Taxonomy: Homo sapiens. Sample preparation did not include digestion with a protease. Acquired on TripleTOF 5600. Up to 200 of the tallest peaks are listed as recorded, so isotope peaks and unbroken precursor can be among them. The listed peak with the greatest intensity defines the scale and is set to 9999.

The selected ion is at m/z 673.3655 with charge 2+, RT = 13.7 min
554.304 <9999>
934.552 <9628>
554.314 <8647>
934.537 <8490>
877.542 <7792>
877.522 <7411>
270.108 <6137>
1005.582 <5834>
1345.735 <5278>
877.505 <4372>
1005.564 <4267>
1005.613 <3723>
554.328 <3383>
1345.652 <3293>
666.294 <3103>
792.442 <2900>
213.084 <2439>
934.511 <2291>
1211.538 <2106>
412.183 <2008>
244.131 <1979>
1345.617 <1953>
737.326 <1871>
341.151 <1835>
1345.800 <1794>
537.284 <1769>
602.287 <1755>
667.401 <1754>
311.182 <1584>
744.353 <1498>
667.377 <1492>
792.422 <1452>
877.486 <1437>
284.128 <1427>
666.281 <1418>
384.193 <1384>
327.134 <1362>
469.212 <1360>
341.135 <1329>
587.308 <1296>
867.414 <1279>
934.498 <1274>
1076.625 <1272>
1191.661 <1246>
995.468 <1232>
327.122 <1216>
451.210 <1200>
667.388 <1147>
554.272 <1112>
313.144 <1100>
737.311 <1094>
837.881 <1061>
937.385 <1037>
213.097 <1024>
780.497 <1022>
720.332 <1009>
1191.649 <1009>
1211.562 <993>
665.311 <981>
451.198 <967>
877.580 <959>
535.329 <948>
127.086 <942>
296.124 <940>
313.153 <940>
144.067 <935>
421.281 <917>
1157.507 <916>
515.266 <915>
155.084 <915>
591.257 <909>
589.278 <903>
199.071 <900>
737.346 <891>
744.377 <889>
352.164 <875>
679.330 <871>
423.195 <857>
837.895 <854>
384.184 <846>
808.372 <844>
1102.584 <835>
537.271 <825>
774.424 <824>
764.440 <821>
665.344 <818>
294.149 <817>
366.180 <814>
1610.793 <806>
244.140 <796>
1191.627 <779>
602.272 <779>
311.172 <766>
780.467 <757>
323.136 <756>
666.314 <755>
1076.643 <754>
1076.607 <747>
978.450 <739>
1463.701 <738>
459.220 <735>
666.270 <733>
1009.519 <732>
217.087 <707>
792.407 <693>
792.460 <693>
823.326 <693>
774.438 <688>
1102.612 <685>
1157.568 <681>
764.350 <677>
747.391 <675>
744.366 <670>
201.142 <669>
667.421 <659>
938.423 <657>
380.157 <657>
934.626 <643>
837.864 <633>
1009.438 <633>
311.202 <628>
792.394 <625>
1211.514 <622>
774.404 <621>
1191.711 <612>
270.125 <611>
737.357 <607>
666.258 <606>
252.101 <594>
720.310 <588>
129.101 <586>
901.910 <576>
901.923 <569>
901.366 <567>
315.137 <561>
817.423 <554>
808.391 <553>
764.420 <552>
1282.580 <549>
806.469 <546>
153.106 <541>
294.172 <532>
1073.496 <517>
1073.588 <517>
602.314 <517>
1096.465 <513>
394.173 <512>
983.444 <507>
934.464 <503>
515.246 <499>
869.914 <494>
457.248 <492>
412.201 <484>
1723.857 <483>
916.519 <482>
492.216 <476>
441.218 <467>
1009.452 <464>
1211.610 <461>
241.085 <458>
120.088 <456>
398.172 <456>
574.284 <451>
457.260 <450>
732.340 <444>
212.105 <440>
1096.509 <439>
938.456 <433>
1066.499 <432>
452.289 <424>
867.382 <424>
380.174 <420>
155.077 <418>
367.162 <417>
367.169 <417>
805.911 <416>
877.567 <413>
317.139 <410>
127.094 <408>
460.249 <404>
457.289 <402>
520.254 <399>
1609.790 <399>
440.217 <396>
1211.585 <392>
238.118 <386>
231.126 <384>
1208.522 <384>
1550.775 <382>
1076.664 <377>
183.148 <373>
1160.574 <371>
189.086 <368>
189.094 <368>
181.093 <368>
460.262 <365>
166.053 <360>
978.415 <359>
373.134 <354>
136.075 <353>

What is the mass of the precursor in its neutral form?
The expression (m/z − 1.00728) × 2 evaluates to 1344.716 Da.

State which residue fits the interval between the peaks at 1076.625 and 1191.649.
Here the gap is 115.024, a match for aspartate (D) with its residue mass of 115.027.

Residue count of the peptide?
Peptide length = 14 residues.

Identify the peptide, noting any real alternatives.
1. GPDAAGPLLPGRPQ [very strong, 99%]

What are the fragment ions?
127.09 a2; 155.08 b2; 244.13 y2; 252.10 b3-H2O; 270.11 b3; 311.18 int(PGR); 313.15 a4; 323.14 b4-H2O; 341.15 b4; 394.17 b5-H2O; 412.18 b5; 421.28 int(PLLP); 440.22 y4-NH3; 451.20 b6-H2O; 457.25 y4; 469.21 b6; 537.28 y5-NH3; 554.30 y5; 667.39 y6; 679.33 b8; 774.42 b9-H2O; 780.47 y7; 792.42 b9; 877.52 y8; 934.55 y9; 1005.58 y10; 1076.63 y11; 1102.58 b12; 1191.65 y12